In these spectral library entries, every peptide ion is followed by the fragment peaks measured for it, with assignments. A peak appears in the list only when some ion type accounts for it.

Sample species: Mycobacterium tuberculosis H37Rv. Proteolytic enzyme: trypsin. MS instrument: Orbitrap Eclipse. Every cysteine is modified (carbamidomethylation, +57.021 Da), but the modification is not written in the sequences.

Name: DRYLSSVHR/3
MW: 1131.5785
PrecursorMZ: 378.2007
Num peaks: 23
110.071 41 imm(H)
136.076 28 imm(Y)
156.593 19 y2++
158.092 20 y1-NH3
175.119 100 y1
255.109 52 b2-NH3
272.136 72 b2
294.169 9 y2-H2O
295.152 20 y2-NH3
312.178 65 y2
407.206 34 a3
411.247 24 y3
435.200 55 b3
498.279 37 y4
520.288 27 a4
548.285 17 b4
585.314 27 y5
607.318 11 a5
617.301 13 b5-H2O
635.318 9 b5
694.351 18 a6
704.342 12 b6-H2O
722.354 14 b6
Chance of being right: 0.99

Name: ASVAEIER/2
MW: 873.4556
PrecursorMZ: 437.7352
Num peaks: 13
131.082 10 a2
158.093 13 y1-NH3
159.076 11 b2
175.119 87 y1
240.135 17 b3-H2O
287.136 8 y2-NH3
400.222 6 y3-NH3
417.246 18 y3
528.279 7 y4-H2O
546.290 29 y4
617.327 100 y5
716.393 30 y6
803.427 11 y7
Chance of being right: 0.99

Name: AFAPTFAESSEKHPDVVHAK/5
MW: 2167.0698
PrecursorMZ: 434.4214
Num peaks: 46
110.071 20 imm(H)
120.081 100 imm(F)
129.102 15 y1-H2O
130.086 5 y1-NH3
141.102 4 AP-CO internal
147.113 7 y1
169.098 3 AP internal
171.113 9 PT-CO internal
173.092 9 AE-CO internal
181.097 8 PT-H2O internal
191.118 48 a2
199.108 7 PT internal
201.087 6 AE internal
209.103 8 HA internal
213.088 6 PD internal
218.151 10 y2
219.113 23 b2
237.135 3 VH internal
252.135 5 APT-H2O internal
270.146 3 APT internal
290.151 10 b3
312.157 4 PDV internal
328.168 4 PTF-H2O internal
346.178 5 PTF internal
355.211 15 y3
383.219 16 y7++
417.216 5 FAPT internal
445.234 5 y12+++
451.748 5 y8++
452.248 5 y8++ M+1
454.280 6 y4
470.243 4 b5-H2O
488.254 3 b5
548.287 8 PDVVH internal
553.350 9 y5
619.323 6 PDVVHA internal
623.832 4 y11++
667.351 9 y12++
668.372 13 y6
722.870 4 y13-H2O++
731.873 4 y13++
732.372 5 y13++ M+1
765.430 30 y7
767.401 9 y14++
884.480 3 y8-H2O
902.487 9 y8
Chance of being right: 0.99

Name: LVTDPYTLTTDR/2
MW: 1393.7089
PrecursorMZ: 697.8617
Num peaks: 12
175.119 13 y1
185.165 52 a2
213.160 25 b2
474.744 9 y8-H2O++
483.750 22 y8++
492.243 10 y4
605.325 9 y5
706.373 19 y6
869.439 10 y7
966.490 100 y8
1081.515 16 y9
1182.562 48 y10
Chance of being right: 0.99

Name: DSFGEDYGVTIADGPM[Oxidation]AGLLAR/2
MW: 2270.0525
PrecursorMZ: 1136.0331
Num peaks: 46
120.081 24 imm(F)
136.076 5 imm(Y)
175.119 17 y1
187.071 7 GE internal
205.099 4 FG internal
207.114 6 SF-CO internal
235.108 4 SF internal
246.157 14 y2
251.103 7 DY-CO internal
279.096 4 DY internal
302.099 12 GED internal
332.125 18 b3-H2O
334.141 10 FGE internal
336.122 8 DYG internal
359.241 12 y3
389.145 4 b4-H2O
407.157 10 b4
449.168 27 FGED internal
508.203 4 a5
518.196 11 b5-H2O
529.347 18 y5
536.204 13 b5
600.387 13 y6
633.220 15 b6-H2O
651.232 15 b6
780.469 9 y8-CH4SO
796.283 12 b7-H2O
837.496 100 y9-CH4SO
844.474 14 y8
853.299 9 b8-H2O
871.313 13 b8
901.495 80 y9
952.525 30 y10-CH4SO
970.386 11 b9
1016.520 33 y10
1023.560 79 y11-CH4SO
1053.422 8 b10-H2O
1087.557 79 y11
1200.643 31 y12
1237.692 77 y13-CH4SO
1283.689 6 y13-H2O
1301.690 72 y13
1336.764 9 y14-CH4SO
1393.779 37 y15-CH4SO
1400.752 9 y14
1457.777 24 y15
Chance of being right: 0.99